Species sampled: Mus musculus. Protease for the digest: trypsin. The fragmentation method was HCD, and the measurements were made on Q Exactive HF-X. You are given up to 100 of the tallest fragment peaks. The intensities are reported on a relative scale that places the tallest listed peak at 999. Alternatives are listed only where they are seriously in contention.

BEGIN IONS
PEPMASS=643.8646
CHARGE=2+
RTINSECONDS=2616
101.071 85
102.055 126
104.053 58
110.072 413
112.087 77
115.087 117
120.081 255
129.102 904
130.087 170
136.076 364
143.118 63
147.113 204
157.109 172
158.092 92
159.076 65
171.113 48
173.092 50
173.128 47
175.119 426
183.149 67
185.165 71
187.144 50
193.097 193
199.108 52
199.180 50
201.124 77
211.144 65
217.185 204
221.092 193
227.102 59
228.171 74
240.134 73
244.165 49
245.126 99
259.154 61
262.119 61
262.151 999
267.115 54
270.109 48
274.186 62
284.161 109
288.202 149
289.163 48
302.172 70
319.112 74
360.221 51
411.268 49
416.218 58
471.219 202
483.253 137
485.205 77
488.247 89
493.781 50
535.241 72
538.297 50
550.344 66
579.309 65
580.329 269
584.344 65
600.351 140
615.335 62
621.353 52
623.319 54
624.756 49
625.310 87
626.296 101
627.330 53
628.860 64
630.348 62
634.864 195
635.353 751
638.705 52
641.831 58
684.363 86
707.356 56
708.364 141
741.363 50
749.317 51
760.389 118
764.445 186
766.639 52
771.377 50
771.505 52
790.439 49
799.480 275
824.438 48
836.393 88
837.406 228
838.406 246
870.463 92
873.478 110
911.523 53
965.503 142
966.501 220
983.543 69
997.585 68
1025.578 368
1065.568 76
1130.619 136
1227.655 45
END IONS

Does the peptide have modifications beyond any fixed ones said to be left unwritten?
No reportable modification.

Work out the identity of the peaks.
y1 (175.12); y2 (262.15); y4 (488.25); y6 (684.36); y8 (870.46); y9 (983.54); y10 (1130.62); b7 (799.48); b9 (1025.58); y1-H2O (157.11); y1-NH3 (158.09); y2-NH3 (245.13); y4-NH3 (471.22); a9 (997.59); p-H2O++ (634.86); p-NH3++ (635.35); VSP internal (284.16); imm(E) (102.06); imm(R-NH3) (112.09); imm(F) (120.08)

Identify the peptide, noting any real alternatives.
RFIVSPVPESR
Certainty: confident

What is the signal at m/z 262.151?
m/z 262.151 is due to y2, that is, the last 2 residues (SR), charge 1+.